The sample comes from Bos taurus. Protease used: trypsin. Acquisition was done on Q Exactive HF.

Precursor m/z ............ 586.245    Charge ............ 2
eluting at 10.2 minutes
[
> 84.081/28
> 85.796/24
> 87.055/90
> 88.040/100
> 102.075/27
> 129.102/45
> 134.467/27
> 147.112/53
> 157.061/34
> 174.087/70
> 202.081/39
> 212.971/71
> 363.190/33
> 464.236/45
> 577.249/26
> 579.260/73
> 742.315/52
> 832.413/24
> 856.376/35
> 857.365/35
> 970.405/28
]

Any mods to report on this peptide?
No, nothing to report.

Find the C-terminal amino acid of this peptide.
Lysine (K).

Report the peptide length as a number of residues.
Residues: 10.

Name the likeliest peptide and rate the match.
NSNNYDTSEK - secure

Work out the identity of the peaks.
immonium D 88.040
a_1 87.055
y_5 579.260
a_2 174.087
y_1 147.112
y_6 742.315
y_1-H2O 129.102
y_4 464.236
b_2 202.081
y_7 856.376
y_3 363.190
immonium K-NH3 84.081
y_8 970.405
p-H2O²⁺ 577.249

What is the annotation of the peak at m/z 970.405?
Assignment for m/z 970.405: y_8, i.e. the last 8 residues (NNYDTSEK), charge 1+.